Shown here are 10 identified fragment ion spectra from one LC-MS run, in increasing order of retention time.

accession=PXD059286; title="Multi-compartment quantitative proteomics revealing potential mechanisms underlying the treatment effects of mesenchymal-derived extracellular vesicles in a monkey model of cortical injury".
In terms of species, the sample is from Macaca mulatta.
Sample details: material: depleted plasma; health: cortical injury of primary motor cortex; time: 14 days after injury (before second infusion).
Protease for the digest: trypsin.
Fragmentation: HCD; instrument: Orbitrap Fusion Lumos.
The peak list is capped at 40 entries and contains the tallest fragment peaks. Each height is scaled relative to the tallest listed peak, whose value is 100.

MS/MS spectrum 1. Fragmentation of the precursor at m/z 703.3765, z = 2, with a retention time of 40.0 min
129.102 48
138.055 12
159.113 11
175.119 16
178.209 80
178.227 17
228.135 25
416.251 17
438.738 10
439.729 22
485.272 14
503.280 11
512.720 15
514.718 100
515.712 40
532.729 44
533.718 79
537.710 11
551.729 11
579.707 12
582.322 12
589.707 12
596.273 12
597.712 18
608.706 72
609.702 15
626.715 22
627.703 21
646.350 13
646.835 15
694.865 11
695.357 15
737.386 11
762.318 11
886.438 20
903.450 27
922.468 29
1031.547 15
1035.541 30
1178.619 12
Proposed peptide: INFKQELNGNTK
Match confidence: 0.90
Monoisotopic mass: 1404.7361 Da
Order taken from the database: Q5-E6, L7-K12
Ions assigned: 129.102 y1-H2O, 903.450 y8, 228.135 b2, 886.438 y8-NH3, 1031.547 y9, 646.835 y11(2+), 646.350 y6, 1178.619 y10, 694.865 precursor-NH3(2+)

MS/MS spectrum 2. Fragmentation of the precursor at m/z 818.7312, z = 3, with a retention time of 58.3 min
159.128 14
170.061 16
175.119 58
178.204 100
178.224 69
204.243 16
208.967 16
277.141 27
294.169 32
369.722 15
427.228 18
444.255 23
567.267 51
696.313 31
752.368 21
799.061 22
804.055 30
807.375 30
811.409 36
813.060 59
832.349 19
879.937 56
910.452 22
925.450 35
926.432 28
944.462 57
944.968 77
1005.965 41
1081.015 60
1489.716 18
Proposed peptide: HRTGDEIRYQC[Carbamidomethyl]INGFYPATR
Match confidence: 0.90
Monoisotopic mass: 2453.1659 Da
Order taken from the database: H1-R2, T3-D5, I7-R8, Y9-I12, G14-Y16, P17-T19
Ions assigned: 944.968 y15(2+) isotope, 1081.015 y18(2+), 813.060 precursor-NH3(3+), 175.119 y1, 944.462 y15(2+), 879.937 y14(2+), 567.267 b5, 1005.965 b16(2+), 811.409 y7, 925.450 y8, 294.169 b2, 696.313 b6, 277.141 b2-NH3, 444.255 y4, 427.228 y4-NH3, 1489.716 y12

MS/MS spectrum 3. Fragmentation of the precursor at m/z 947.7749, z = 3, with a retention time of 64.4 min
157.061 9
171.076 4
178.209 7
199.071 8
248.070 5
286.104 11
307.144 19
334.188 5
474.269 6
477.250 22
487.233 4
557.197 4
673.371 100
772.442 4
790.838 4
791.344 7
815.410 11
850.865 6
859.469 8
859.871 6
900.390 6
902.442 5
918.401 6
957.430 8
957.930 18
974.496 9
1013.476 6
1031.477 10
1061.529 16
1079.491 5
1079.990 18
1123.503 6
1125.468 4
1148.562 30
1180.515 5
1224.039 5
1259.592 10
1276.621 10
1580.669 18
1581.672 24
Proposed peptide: ESPC[Carbamidomethyl]TKSQISSC[Carbamidomethyl]SLQSSDSVPVGLC[Carbamidomethyl]K
Match confidence: 0.90
Monoisotopic mass: 2840.2990 Da
Order taken from the database: E1-Q8, S10-L14, P21-V22, G23-L24, C25-K26
Ions assigned: 673.371 y6, 1148.562 y11, 477.250 y4, 307.144 y2, 1061.529 y10, 1259.592 y12-NH3, 1276.621 y12, 1031.477 b9, 974.496 y9, 859.469 y8, 199.071 b2-H2O, 1013.476 b9-H2O, 900.390 b8-H2O, 918.401 b8, 248.070 internal SC[Carbamidomethyl], 772.442 y7, 557.197 b5-H2O, 487.233 internal PC[Carbamidomethyl]TK

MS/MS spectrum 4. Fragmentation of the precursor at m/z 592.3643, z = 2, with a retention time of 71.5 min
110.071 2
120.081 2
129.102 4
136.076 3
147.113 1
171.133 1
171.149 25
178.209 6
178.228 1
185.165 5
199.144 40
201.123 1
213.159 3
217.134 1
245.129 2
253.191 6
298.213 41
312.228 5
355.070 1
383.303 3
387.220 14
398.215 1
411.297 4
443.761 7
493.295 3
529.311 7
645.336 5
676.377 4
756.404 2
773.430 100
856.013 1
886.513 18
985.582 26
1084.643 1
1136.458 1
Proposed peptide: VVVLPFPREK
Match confidence: 0.99
Monoisotopic mass: 1182.7125 Da
Order taken from the database: P7-E9
Ions assigned: 773.430 y6, 298.213 b3, 199.144 b2, 985.582 y8, 171.149 a2, 886.513 y7, 387.220 y6(2+), 529.311 y4, 443.761 y7(2+), 185.165 internal VL-CO, 312.228 internal VVL, 411.297 b4, 676.377 y5, 129.102 y1-H2O, 493.295 y8(2+), 383.303 a4, 213.159 internal VL, 756.404 y6-NH3, 120.081 imm(F), 245.129 internal PF, 217.134 internal PF-CO, 1084.643 y9, 147.113 y1

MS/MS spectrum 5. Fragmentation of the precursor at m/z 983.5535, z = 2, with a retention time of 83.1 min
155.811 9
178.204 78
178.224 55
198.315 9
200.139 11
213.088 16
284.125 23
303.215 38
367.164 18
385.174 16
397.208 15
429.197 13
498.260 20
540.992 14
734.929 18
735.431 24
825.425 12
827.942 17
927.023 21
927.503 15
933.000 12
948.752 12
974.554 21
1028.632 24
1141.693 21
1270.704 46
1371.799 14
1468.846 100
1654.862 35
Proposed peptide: LPDATPTELAELVNKRAK
Match confidence: 0.90
Monoisotopic mass: 1965.0895 Da
Order taken from the database: P2-A4, T7-E8, A10-K18
Ions assigned: 1468.846 y13, 1028.632 y9, 735.431 y13(2+) isotope, 284.125 internal PDA, 974.554 precursor-H2O(2+), 1141.693 y10, 927.023 y17(2+), 498.260 b5, 734.929 y13(2+), 385.174 internal PDAT, 397.208 b4, 1371.799 y12, 429.197 internal TPTE, 200.139 y2-H2O

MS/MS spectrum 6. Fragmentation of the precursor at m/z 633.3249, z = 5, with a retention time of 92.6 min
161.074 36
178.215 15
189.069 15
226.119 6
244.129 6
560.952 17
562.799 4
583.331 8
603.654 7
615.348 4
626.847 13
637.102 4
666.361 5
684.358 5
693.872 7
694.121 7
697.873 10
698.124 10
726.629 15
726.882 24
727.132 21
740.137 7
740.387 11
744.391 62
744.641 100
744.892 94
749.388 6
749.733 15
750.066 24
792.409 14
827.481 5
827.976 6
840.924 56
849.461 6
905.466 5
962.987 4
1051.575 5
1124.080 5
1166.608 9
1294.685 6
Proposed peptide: GMADQDGLKPIIDKPSEDSPPLEMLGPRR
Match confidence: 0.90
Monoisotopic mass: 3161.5849 Da
Order taken from the database: G1-M2, A3-K9, P10-D13, P15-E17, P20-R29
Ions assigned: 840.924 y15(2+), 161.074 a2, 750.066 y20(3+) isotope, 560.952 y15(3+), 749.733 y20(3+), 189.069 b2, 626.847 y11(2+), 583.331 y10(2+), 603.654 y16(3+), 1051.575 y9-NH3, 684.358 y12(2+)

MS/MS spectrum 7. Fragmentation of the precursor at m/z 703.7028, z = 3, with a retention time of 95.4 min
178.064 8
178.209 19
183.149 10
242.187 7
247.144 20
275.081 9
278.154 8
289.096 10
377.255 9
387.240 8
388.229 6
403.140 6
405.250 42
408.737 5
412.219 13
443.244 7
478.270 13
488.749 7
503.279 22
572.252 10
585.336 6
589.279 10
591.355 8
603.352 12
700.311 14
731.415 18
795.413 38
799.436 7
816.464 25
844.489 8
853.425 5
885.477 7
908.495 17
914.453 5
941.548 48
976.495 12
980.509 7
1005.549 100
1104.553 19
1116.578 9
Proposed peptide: KIYPTVNC[Carbamidomethyl]QPLGM[Oxidation]ISLMK
Match confidence: 0.99
Monoisotopic mass: 2108.0832 Da
Order taken from the database: K1-I2, P4-T5, V6-N7, G12-M13, S15-L16, M17-K18
Ions assigned: 1005.549 y9, 941.548 y9-CH4SO, 405.250 b3, 795.413 y7, 816.464 b7, 503.279 y9(2+), 1104.553 b9, 731.415 y7-CH4SO, 908.495 y8, 700.311 internal PTVNC[Carbamidomethyl]Q, 478.270 y4, 412.219 internal PTVN, 603.352 b5, 976.495 b8, 572.252 internal PTVNC[Carbamidomethyl], 289.096 internal C[Carbamidomethyl]Q, 275.081 internal NC[Carbamidomethyl], 377.255 a3, 1116.578 y10-NH3, 387.240 b3-H2O, 278.154 y2, 591.355 y5, 488.749 b8(2+), 799.436 b7-NH3, 242.187 b2, 403.140 internal NC[Carbamidomethyl]Q, 585.336 b5-H2O, 408.737 b7(2+)

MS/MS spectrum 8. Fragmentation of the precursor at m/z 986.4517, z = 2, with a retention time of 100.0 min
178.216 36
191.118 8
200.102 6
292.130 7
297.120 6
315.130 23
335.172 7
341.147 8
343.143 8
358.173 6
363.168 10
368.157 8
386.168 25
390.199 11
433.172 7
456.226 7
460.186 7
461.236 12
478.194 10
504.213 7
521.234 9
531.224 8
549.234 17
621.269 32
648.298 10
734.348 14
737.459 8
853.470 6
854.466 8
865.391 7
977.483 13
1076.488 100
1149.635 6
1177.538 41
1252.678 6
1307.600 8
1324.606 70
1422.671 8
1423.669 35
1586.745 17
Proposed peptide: ADAGAYVFTPNMIC[Carbamidomethyl]AGGEK
Match confidence: 0.99
Monoisotopic mass: 1970.8866 Da
Order taken from the database: A1-G4, P10-N11, G16-K19
Ions assigned: 1076.488 y10, 1324.606 y12, 1177.538 y11, 1423.669 y13, 621.269 y6, 386.168 b5, 315.130 b4, 549.234 b6, 1586.745 y14, 734.348 y7, 461.236 y5, 390.199 y4, 363.168 internal AGAY, 648.298 b7, 521.234 a6, 343.143 internal PNM, 531.224 b6-H2O, 368.157 b5-H2O, 456.226 internal PNMI, 865.391 y8, 292.130 internal GAY, 297.120 b4-H2O, 200.102 internal AGA, 358.173 a5

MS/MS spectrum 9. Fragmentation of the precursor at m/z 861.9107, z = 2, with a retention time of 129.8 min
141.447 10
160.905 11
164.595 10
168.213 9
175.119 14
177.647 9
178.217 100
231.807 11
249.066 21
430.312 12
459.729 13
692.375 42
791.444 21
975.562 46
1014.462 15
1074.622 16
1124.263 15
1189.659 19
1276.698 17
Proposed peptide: GC[Carbamidomethyl]NDSDVLAVADFALR
Match confidence: 0.90
Monoisotopic mass: 1721.8043 Da
Order taken from the database: G1-D4, L8-A9, A11-L15
Ions assigned: 975.562 y9, 692.375 y6, 791.444 y7, 1189.659 y11, 1276.698 y12, 1074.622 y10, 175.119 y1

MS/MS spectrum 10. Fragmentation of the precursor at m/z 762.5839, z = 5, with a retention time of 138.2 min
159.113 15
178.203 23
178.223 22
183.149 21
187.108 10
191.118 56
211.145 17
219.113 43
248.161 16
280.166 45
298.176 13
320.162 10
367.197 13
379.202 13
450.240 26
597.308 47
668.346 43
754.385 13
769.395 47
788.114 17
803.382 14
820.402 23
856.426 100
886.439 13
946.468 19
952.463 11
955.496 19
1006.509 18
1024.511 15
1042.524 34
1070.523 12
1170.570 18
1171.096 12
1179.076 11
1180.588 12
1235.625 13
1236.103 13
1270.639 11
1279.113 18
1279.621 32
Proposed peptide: FATTFYQHLADSKNDKDNIFLSPLSVSTAFAMTK
Match confidence: 0.90
Monoisotopic mass: 3807.8818 Da
Order taken from the database: F1-A2, T4-A10, D11-F20, L21-L24, T33-K34
Ions assigned: 856.426 y8, 191.118 a2, 597.308 y5, 769.395 y7, 280.166 internal LSP-H2O, 219.113 b2, 668.346 y6, 1042.524 y10, 450.240 y4, 183.149 internal PL-CO, 955.496 y9, 211.145 internal PL, 248.161 y2, 159.113 internal SV-CO, 1024.511 y10-H2O, 298.176 internal LSP, 379.202 y3, 1180.588 b10, 1179.076 b20(2+), 320.162 b3, 187.108 internal SV